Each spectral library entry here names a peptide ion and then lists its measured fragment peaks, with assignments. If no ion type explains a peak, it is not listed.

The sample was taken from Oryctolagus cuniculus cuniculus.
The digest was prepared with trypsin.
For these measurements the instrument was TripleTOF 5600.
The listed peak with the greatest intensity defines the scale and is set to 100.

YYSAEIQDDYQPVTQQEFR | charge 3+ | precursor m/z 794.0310
120.083/7 (imm. F)
136.076/51 (imm. Y)
169.132/6 (int. PV-CO)
175.117/5 (y(1))
197.126/6 (int. PV)
230.114/5 (int. TQ)
233.091/5 (int. YS-H2O)
242.148/4 (int. IQ)
251.101/7 (int. YS)
299.140/29 (a(2))
305.163/8 (y(2)-NH3)
322.189/11 (y(2))
327.133/10 (b(2))
386.169/4 (a(3))
396.161/5 (b(3)-H2O)
407.157/4 (int. DYQ)
451.180/5 (int. YSAE)
451.231/5 (y(3))
579.280/6 (y(4))
614.250/7 (b(5))
707.338/7 (y(5))
808.385/46 (y(6))
907.464/11 (y(7))
987.488/7 (y(8)-NH3)
1004.515/100 (y(8))
1085.432/8 (b(9))
Posterior probability: 99%

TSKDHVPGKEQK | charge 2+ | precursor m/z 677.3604
110.073/8 (imm. H)
129.101/14 (y(1)-H2O)
130.088/3 (y(1)-NH3)
189.088/4 (b(2))
225.098/4 (int. DH-CO)
253.094/23 (int. DH)
257.159/6 (y(2)-H2O)
258.143/13 (y(2)-NH3)
275.168/8 (y(2))
386.207/8 (y(3)-H2O)
432.206/25 (b(4))
540.273/24 (b(10)²⁺)
569.277/28 (b(5))
583.310/9 (y(10)²⁺)
589.329/18 (y(5))
650.332/10 (b(6)-H2O)
668.350/71 (precursor-H2O²⁺)
669.365/4 (y(6)-NH3)
686.387/100 (y(6))
785.466/19 (y(7))
922.526/16 (y(8))
1037.537/9 (y(9))
1061.523/1 (b(10)-H2O)
1079.551/3 (b(10))
1207.589/4 (b(11))
Posterior probability: 99%